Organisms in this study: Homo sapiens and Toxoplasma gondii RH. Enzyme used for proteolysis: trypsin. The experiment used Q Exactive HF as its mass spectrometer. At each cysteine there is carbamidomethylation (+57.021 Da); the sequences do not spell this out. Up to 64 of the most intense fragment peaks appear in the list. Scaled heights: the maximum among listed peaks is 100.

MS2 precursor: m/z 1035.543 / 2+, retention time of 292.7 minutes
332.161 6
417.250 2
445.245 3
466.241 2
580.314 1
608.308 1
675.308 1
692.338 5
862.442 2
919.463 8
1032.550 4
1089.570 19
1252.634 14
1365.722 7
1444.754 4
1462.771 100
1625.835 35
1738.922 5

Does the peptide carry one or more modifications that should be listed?
Negative.

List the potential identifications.
SPFIYPLYGLGGLPEGFSR
Assignment confidence: 0.99

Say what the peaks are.
332.161 (b3); 417.250 (a4); 445.245 (b4); 466.241 (y4); 580.314 (a5); 608.308 (b5); 675.308 (y6-NH3); 692.338 (y6); 862.442 (y8); 919.463 (y9); 1032.550 (y10); 1089.570 (y11); 1252.634 (y12); 1365.722 (y13); 1444.754 (y14-H2O); 1462.771 (y14); 1625.835 (y15); 1738.922 (y16)

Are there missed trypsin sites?
Zero.